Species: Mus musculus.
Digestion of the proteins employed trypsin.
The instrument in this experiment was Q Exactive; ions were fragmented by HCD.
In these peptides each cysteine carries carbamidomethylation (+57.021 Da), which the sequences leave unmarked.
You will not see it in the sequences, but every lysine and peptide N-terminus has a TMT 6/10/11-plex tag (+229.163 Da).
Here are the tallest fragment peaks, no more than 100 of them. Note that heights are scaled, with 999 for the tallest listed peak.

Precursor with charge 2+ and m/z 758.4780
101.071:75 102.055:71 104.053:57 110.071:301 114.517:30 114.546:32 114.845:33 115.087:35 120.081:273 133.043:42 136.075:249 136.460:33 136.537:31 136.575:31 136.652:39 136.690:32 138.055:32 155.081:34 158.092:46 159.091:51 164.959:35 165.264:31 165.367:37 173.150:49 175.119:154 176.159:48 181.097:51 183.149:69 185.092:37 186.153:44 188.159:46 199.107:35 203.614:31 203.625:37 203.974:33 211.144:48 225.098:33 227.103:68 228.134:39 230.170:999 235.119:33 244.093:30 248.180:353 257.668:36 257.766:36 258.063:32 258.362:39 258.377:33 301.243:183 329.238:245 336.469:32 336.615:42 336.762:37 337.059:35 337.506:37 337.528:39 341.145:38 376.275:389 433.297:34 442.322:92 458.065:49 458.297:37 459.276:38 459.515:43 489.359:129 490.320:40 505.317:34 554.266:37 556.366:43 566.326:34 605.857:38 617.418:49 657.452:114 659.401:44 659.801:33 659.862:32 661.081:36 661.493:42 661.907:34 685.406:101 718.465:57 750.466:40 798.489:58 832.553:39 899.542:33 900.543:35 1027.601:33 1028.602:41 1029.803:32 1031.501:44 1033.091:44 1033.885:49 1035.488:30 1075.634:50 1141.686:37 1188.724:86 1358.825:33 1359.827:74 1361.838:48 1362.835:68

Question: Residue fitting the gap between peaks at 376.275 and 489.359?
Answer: The residue mass of leucine or isoleucine (L/I) is 113.084, which matches the gap of 113.084.

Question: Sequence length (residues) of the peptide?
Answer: Residue count: 9.

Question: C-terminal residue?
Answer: Lysine, written K.

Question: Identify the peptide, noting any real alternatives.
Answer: VLNELTQLK (99%)

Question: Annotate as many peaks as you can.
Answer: 230.170 (tag ion), 376.275 (y1), 329.238 (b1), 301.243 (a1), 489.359 (y2), 685.406 (b4), 442.322 (b2), 101.071 (imm(Q)), 102.055 (imm(E)), 798.489 (b5), 718.465 (y4), 617.418 (y3), 556.366 (b3), 1028.602 (b7 isotope), 900.543 (b6 isotope), 899.542 (b6), 1027.601 (b7)

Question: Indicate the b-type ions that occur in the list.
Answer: b1, b2, b3, b4, b5, b6 and b7.